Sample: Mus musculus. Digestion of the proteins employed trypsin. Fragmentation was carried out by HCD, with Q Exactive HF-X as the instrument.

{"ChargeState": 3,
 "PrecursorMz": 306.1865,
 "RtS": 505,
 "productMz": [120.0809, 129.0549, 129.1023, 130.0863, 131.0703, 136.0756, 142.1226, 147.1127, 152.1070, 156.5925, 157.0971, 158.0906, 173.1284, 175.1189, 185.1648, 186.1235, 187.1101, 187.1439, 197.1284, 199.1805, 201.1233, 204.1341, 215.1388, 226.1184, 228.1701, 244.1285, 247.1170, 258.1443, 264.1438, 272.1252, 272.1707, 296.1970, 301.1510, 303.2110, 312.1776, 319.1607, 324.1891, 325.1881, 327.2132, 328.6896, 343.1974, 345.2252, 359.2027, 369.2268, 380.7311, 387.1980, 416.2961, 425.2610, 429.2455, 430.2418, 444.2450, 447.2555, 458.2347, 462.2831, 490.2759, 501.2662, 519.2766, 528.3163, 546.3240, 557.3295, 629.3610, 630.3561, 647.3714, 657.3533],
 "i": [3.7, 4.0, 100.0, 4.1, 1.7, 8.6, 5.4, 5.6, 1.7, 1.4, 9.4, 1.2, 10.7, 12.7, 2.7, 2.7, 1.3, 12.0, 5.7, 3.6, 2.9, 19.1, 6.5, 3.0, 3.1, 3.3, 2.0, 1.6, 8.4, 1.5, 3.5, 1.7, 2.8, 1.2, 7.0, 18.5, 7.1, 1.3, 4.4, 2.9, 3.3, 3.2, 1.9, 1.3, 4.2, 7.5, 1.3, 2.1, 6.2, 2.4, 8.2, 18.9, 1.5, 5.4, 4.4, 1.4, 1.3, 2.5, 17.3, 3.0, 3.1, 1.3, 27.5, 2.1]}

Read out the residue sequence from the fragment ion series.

The neutral mass is 915.538 Da for the 3+ precursor at m/z 306.1865.

y ions, from the C-terminus, starting at water plus a proton (19.018):
y1 147.1127: +128.0949 = K
y2 204.1341: +57.0214 = G
y3 319.1607: +115.0266 = D
y4 447.2555: +128.0948 = K
y5 546.3240: +99.0685 = V
y6 647.3714: +101.0474 = T
Step from the last y ion to MH+: 269.17 = tentatively L/I + R, order unknown

From these steps alone: (269.17 Da)TVKDGK.

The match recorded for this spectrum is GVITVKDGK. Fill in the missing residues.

GVI accounts for the 269.17 gap (calc. 269.174).
Calculated mass 915.539 Da; observed 915.538 Da.

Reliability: very strong
Fragment assignments: 147.1127 y1, 204.1341 y2, 319.1607 y3, 447.2555 y4, 546.3240 y5, 647.3714 y6, 324.1891 y6(2+), 380.7311 y7(2+), 157.0971 b2, 130.0863 y1-NH3, 186.1235 y2-H2O, 187.1101 y2-NH3, 301.1510 y3-H2O, 429.2455 y4-H2O, 528.3163 y5-H2O, 629.3610 y6-H2O, 129.1023 a2, 173.1284 int TV-CO, 187.1439 int IT-CO, 197.1284 int IT-H2O, 201.1233 int TV, 215.1388 int IT, 228.1701 int VK, 244.1285 int KD, 343.1974 int VKD, 444.2450 int TVKD